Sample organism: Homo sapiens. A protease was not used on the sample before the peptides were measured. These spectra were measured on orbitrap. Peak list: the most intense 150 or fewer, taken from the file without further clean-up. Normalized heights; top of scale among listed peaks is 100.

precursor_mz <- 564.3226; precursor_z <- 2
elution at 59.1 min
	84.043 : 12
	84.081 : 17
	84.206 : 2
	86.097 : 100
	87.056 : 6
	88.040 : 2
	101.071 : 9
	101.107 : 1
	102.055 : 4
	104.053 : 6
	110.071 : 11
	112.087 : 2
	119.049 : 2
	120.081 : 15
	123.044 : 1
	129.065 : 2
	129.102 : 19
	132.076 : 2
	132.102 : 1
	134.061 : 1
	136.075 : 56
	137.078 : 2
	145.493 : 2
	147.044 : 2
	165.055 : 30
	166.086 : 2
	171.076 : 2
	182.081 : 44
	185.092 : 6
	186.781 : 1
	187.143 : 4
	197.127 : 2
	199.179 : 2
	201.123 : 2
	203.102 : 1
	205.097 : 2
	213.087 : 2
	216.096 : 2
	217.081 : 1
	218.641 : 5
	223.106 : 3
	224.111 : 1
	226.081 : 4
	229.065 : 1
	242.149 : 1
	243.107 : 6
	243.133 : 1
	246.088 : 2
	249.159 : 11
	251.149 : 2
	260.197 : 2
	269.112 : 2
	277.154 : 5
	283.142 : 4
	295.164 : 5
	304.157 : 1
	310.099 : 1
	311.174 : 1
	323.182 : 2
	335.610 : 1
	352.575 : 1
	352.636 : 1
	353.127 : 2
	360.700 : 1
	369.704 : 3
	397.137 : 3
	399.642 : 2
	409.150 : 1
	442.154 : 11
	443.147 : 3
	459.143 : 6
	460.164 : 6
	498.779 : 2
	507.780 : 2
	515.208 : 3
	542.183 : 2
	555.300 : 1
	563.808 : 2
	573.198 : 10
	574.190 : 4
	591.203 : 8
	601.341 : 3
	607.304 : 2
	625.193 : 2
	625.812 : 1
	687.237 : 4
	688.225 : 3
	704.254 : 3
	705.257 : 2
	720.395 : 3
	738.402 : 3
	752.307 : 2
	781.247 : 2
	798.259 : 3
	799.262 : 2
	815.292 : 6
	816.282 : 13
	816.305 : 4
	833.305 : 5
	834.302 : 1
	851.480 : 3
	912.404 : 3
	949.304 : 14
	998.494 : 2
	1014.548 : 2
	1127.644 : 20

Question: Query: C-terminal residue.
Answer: Leucine or isoleucine, symbol L/I.

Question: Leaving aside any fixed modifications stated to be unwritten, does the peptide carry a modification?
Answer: Negative.

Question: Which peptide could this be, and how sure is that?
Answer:
1. IYLHFGHKL | 0.95

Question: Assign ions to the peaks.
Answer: 84.081 is K-NH3 immonium | 86.097 is L/I immonium | 101.107 is K immonium | 110.071 is H immonium | 120.081 is F immonium | 132.102 is y1+ | 136.075 is Y immonium | 137.078 is Y immonium isotope | 249.159 is a2+ | 260.197 is y2+ | 277.154 is b2+ | 323.182 is int GHK | 369.704 is y6++ | 498.779 is b8++ | 507.780 is y8++ | 601.341 is y5+ | 738.402 is y6+ | 851.480 is y7+ | 1014.548 is y8+